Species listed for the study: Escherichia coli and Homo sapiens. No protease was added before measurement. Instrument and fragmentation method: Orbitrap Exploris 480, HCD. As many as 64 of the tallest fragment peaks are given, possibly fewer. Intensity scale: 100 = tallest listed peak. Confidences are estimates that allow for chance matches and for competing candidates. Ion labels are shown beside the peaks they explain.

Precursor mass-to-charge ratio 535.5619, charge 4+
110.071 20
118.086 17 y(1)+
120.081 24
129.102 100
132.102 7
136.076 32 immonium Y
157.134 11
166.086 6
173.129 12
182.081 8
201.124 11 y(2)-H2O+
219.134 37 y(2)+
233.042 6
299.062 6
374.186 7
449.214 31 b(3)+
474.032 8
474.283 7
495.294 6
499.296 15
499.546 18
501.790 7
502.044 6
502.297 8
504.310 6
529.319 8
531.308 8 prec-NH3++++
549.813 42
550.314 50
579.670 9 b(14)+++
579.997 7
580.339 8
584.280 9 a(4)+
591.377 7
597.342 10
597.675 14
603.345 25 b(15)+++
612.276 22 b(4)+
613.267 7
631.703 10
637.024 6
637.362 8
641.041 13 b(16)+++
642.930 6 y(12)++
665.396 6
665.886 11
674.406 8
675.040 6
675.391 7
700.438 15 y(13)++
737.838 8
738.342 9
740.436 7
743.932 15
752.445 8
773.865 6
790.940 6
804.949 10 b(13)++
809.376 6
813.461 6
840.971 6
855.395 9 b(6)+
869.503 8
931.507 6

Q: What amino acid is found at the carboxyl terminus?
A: Valine, i.e. V.

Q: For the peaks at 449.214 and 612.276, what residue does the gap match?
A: The spacing comes out at 163.062. That corresponds to tyrosine (Y), residue mass 163.063.

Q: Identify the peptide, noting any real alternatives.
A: RYEYKDGSRKLLVKAITV
How sure: secure, 99%

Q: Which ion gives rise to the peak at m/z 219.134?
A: The signal at m/z 219.134 is annotated y(2)+: the last 2 residues (TV), charge 1+.

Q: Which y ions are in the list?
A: y1, y2, y12 and y13.